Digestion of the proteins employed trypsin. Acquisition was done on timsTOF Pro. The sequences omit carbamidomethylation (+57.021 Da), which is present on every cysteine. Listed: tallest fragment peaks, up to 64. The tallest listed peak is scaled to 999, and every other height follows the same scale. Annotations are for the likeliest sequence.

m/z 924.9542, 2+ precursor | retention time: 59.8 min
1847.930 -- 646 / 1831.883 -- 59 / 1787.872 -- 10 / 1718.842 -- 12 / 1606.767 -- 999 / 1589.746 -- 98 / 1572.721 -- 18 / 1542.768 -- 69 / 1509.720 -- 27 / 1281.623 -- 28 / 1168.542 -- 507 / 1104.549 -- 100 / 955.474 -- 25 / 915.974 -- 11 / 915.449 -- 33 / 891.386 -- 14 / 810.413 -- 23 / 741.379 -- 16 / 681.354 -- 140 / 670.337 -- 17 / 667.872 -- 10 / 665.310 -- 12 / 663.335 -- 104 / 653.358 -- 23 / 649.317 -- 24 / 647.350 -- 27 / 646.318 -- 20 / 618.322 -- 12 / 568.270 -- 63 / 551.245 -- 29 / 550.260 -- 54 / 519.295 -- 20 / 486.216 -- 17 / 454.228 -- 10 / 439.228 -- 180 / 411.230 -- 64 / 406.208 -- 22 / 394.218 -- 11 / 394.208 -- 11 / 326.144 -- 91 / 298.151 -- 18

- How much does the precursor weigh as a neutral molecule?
  By the relation M = (m/z − 1.00728) × 2, M is 1847.894 Da.

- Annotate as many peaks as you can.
  PNN internal (326.14), y3 (406.21), IPNN internal (439.23), b4 (454.23), y4 (519.30), b5-H2O (550.26), b5-NH3 (551.25), b5 (568.27), y5 (647.35), a6 (653.36), b6-H2O (663.34), b6 (681.35), y6 (810.41), y9-CH4SO (1104.55), y9 (1168.54), y10 (1281.62), y12 (1509.72), y13-CH4SO (1542.77), y13-NH3 (1589.75), y13 (1606.77)

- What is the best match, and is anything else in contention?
  EIPNNIPM(+15.99)NYQIQMK
Match confidence: 0.99

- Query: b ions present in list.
  b4, b5 and b6.

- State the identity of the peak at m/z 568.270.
  That's b5 at m/z 568.270, in other words the first 5 residues (EIPNN), charge 1+.